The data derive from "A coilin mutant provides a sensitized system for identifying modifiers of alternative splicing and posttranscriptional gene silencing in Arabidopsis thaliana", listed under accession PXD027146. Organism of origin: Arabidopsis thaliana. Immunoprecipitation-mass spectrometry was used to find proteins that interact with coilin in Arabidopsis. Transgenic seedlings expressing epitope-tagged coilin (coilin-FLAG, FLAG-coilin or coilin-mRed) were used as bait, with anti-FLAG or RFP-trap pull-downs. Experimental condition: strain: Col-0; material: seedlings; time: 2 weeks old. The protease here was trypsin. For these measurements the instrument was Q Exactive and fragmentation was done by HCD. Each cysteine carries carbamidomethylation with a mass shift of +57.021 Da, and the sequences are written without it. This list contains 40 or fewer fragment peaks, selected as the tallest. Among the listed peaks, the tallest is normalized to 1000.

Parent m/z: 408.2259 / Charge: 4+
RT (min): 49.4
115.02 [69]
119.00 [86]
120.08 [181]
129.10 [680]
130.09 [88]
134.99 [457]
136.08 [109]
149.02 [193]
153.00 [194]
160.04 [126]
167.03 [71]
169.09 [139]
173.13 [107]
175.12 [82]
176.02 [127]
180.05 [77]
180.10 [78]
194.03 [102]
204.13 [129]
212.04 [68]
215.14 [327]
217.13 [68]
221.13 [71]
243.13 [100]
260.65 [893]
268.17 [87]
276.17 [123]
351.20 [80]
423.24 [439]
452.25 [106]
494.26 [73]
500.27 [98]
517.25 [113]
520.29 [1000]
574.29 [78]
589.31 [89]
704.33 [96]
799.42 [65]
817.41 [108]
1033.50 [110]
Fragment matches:
120.08  Imm-F
129.10  y1-H2O
130.09  y1-NH3
204.13  y2
215.14  a2
243.13  b2
351.20  y3
452.25  y4
517.25  y9++
589.31  y5
704.33  y6
817.41  y7
1033.50  y9
Proposed peptides: {"LEIKLSELDHTFGK": "99%"}
Chemical formula: C74H120N18O23 | Calculated mass: 1628.8774 Da | Error: -1.8 ppm | Cleavages seen: 8 of 13 | Neutral mass: 1628.874 Da